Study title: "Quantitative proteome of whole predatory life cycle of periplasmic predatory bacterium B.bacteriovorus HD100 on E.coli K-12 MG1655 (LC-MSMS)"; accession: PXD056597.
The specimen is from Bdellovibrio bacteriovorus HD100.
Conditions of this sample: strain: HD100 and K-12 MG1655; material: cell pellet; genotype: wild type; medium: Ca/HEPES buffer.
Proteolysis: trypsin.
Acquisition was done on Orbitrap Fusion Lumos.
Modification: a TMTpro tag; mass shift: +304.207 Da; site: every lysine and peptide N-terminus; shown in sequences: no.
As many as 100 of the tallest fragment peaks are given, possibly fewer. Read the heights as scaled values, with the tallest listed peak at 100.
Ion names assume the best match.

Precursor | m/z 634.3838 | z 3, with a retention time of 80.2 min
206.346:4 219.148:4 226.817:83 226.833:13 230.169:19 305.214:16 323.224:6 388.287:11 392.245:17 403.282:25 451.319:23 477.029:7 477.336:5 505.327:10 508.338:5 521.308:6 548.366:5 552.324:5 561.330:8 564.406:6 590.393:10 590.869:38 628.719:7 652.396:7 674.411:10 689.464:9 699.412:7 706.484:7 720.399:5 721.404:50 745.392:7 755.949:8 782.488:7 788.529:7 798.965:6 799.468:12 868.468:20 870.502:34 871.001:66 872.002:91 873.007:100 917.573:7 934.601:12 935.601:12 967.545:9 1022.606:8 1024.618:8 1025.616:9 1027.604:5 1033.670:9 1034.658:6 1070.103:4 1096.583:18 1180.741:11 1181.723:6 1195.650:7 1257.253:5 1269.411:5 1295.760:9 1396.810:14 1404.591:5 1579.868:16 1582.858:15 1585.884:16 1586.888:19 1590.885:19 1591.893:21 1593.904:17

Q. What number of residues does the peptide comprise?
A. Peptide length = 11 residues.

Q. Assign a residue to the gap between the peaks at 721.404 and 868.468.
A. Here the gap is 147.064, a match for phenylalanine (F) with its residue mass of 147.068.

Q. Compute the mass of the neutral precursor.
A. Result 1900.130 Da; calc: (m/z − 1.00728) × 3.

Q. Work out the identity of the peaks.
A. y3 706.48, y4 2+ 403.28, y5 934.60, y6 1033.67, y7 1180.74, y7 2+ 590.87, y8 1295.76, y9 1396.81, b1 392.25, b2 505.33, b4 721.40, b5 868.47, b6 967.55, b7 1096.58, b8 1195.65, y2-NH3 590.39, y3-NH3 689.46, y4-NH3 788.53, y5-NH3 917.57, y6-H2O 2+ 508.34, a2 477.34, intact tag 305.21, y5 isotope 935.60

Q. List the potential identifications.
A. {"SITDFVEVVKR": 0.99}

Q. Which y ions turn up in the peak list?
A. y3, y4, y5, y6, y7, y8 and y9.

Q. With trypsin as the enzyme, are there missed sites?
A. Yes; the enzyme missed 1, after K10.

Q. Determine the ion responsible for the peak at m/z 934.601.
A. m/z 934.601 is labelled y5, which refers to the last 5 residues (EVVKR), charge 1+.